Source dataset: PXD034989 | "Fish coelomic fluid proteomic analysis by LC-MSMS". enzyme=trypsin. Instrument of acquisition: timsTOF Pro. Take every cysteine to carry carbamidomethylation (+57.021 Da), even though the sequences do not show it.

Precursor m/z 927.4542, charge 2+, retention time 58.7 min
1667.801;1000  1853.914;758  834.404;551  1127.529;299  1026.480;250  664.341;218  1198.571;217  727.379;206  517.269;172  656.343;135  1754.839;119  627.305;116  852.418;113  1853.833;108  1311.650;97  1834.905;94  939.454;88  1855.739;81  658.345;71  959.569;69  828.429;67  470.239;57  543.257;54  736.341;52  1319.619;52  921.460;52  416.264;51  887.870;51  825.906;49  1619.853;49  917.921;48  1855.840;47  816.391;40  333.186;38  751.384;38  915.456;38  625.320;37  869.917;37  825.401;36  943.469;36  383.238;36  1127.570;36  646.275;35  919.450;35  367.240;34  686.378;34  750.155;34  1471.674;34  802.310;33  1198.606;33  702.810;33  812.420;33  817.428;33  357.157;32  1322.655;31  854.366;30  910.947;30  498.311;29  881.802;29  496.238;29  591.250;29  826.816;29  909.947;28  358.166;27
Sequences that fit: {"VSPVCLATSSTSFPSGTR": 0.99}
Modifications: only the fixed ones
Elemental formula: C78H128N22O28S
Matched intensity: 62%
Labelled peaks: 1667.80 y_16, 834.40 y_16^2+, 1127.53 y_11, 1026.48 y_10, 664.34 y_6, 1198.57 y_12, 727.38 b_7, 517.27 y_5, 656.34 b_6, 1754.84 y_17, 852.42 y_8, 1311.65 y_13, 939.45 y_9, 828.43 b_8, 470.24 internal-PVCL, 543.26 b_5, 736.34 y_14^2+, 1319.62 b_13-H2O, 825.91 y_16-NH3^2+, 333.19 y_3, 751.38 y_7, 915.46 b_9, 825.40 y_16-H2O^2+, 1471.67 y_14, 357.16 internal-PVC